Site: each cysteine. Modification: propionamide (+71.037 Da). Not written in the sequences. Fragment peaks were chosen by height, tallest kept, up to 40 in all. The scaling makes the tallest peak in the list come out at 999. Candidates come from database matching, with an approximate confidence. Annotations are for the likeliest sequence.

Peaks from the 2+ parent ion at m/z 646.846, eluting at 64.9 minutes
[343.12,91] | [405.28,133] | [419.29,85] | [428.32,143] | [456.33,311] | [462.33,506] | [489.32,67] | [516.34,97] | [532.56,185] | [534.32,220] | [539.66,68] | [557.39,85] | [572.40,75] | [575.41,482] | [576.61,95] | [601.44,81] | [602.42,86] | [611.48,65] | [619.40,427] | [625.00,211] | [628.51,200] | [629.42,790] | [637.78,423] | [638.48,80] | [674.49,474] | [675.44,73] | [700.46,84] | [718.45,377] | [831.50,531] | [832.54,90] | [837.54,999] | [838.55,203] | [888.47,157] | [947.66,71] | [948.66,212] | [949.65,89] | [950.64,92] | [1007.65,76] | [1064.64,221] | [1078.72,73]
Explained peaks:
405.28	y3
462.33	y4
575.41	y5
674.49	y6
837.54	y7
419.29	y7 2+
950.64	y8
1007.65	y9
1064.64	y10
343.12	b4
456.33	b5
619.40	b6
718.45	b7
831.50	b8
888.47	b9
557.39	y5-H2O
601.44	b6-H2O
700.46	b7-H2O
428.32	a5
637.78	parent-H2O 2+
576.61	y5 iso1
675.44	y6 iso1
832.54	b8 iso1
838.55	y7 iso1
Top candidate: DLGGLYVIGTER
Confidence: 0.70
Lower-ranked matches: DIGGLYVIGTER (0.25)
Neutral mass: 1291.677 Da

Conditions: Organism: Clostridioides difficile 630. The study establishes 15N metabolic labeling for relative protein quantification in Clostridioides difficile 630Δerm. Cytosolic proteomes of cells grown in complex medium (BHI) and two minimal media (CDMM, CDCM), harvested in late exponential and early stationary phase in biological triplicates, were spiked with a 15N-labelled heavy standard and compared with label-free quantification (NSAF, LFQ). Sample details: strain: 630Δerm; material: cells; extract: cytosolic protein fraction; medium: brain heart infusion (BHI) complex medium; time: late exponential phase; internal standard: 15N-labelled cells grown on 15N-CDCM. Protease used: trypsin. Measured on LTQ Orbitrap Velos (CID). Fragment masses are of low resolution, good to about 0.5 m/z.